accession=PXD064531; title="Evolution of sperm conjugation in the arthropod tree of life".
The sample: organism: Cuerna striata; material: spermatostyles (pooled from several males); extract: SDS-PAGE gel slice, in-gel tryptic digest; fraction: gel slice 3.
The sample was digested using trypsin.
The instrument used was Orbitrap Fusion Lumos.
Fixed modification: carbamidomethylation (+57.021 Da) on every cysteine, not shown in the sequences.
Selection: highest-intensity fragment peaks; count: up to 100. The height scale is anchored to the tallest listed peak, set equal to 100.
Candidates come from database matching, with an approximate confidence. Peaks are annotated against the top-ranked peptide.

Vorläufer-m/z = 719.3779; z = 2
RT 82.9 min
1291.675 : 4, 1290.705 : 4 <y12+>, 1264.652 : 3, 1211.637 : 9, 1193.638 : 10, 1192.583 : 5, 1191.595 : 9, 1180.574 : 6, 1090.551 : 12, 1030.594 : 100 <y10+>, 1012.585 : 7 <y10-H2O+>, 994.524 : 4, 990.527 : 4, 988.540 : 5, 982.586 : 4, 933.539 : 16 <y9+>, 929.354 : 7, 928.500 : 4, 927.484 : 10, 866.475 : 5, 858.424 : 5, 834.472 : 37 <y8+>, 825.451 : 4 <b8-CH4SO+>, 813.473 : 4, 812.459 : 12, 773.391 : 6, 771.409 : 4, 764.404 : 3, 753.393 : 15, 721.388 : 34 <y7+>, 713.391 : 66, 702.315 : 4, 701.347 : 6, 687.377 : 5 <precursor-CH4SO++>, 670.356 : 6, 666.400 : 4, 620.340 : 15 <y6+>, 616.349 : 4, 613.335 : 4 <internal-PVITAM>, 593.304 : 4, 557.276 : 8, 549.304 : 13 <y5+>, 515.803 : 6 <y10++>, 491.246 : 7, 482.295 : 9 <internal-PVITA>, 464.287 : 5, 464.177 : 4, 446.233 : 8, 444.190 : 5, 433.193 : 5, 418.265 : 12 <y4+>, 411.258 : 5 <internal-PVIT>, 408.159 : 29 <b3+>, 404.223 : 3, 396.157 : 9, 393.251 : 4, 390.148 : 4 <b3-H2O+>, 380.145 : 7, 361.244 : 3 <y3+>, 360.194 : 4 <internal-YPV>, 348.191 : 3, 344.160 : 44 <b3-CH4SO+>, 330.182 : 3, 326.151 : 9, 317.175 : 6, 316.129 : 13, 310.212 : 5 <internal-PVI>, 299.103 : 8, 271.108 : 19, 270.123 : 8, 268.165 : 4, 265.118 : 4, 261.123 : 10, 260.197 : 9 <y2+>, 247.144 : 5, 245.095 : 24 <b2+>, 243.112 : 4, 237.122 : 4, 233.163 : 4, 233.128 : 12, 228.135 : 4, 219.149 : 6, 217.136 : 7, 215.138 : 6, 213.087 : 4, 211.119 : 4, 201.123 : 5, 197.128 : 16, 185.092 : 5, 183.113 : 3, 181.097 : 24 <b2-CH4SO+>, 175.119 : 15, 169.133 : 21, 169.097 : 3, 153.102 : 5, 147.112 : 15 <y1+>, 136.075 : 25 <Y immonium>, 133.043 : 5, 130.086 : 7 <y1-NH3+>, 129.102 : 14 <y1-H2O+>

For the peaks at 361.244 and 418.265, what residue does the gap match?
Here the gap is 57.021, a match for glycine (G) with its residue mass of 57.021.

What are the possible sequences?
#1 M(ox)PYPVITAMGTLK: firm